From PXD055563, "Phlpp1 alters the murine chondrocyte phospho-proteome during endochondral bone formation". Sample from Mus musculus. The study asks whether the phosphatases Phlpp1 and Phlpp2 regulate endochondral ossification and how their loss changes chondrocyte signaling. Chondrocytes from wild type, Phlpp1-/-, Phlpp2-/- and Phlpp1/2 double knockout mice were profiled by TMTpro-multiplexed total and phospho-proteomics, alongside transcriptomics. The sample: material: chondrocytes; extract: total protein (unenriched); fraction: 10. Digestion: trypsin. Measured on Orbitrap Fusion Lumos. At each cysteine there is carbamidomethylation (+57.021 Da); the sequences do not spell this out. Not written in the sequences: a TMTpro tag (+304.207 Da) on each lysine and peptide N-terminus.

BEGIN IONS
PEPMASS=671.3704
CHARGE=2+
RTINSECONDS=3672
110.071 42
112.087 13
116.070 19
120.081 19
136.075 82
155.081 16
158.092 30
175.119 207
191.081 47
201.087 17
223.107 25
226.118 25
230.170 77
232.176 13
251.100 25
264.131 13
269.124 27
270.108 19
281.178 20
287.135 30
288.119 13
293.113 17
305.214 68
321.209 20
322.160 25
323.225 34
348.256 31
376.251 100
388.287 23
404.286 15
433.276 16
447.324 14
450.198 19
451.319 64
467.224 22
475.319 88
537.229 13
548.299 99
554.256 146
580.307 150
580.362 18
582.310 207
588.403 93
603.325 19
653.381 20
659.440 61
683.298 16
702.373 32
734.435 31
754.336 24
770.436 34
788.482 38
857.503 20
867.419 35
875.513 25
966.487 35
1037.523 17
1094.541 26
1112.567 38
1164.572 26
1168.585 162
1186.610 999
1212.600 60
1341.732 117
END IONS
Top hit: AVLAESYER - 99%
Mods: only the fixed ones; Elemental formula: C53[13C]7H97N13[15N]2O19; Monoisotopic mass: 1340.7261 Da; Precursor error: +0.1 ppm; Matched intensity: 35%; Cleavages seen: 7 of 8; Stretches of unproven order: Y7-E8
Annotated peaks: imm(R-NH3) at 112.087; imm(Y) at 136.075; y1-NH3 at 158.092; y1 at 175.119; int. AES-H2O at 270.108; y2-NH3 at 287.135; int. AES at 288.119; intact tag at 305.214; a1 at 348.256; b1 at 376.251; a2 at 447.324; y3-NH3 at 450.198; y3 at 467.224; b2 at 475.319; y4-NH3 at 537.229; y4 at 554.256; b3 at 588.403; b4 at 659.440; y5 at 683.298; y6 at 754.336; b5 at 788.482; b6-H2O at 857.503; y7 at 867.419; b6 at 875.513; y8 at 966.487; parent at 1341.732